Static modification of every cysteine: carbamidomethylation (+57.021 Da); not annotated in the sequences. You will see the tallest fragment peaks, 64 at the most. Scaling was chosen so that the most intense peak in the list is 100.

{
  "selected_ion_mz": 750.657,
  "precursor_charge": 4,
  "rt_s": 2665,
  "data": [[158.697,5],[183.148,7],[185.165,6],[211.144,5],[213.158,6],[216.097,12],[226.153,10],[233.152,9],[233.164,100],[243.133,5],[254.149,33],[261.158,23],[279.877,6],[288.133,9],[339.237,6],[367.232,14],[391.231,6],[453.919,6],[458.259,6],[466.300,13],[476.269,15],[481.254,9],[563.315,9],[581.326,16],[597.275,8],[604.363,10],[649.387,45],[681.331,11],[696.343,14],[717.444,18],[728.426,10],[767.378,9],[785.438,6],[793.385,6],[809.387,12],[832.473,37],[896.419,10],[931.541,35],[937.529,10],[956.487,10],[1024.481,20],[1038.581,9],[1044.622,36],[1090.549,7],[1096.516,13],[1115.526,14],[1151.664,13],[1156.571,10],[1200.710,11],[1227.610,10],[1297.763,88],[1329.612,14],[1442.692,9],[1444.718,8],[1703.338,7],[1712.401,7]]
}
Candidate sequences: {"FLSQPFHVAEQFTGIPGVLVDIKDTIK": "very likely, 90%"}
Backbone bonds with an ion: 11 of 26 | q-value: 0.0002 | Measured neutral mass: 2998.599 Da
Annotation:
  233.16 a2
  1297.76 y12
  649.39 y12 2+
  832.47 y7
  1044.62 y9
  931.54 y8
  254.15 PGV internal
  261.16 b2
  717.44 y6
  581.33 PGVLVD internal
  476.27 y4
  367.23 IPGV internal
  466.30 PGVLV internal
  216.10 SQ internal
  681.33 PFHVAE internal
  1200.71 y11
  604.36 y5
  956.49 b8
  1156.57 b10
  481.25 PFHV internal
  183.15 IP-CO internal
  185.17 VL-CO internal
  213.16 VL internal
  458.26 y4-H2O
  211.14 IP internal

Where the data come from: Sample origin: Flavobacterium johnsoniae UW101. Sample conditions: strain: UW101; material: soluble fraction; extract: SDS-PAGE gel bands, trypsin digest. Proteolytic enzyme: trypsin. MS used: Orbitrap Fusion Lumos.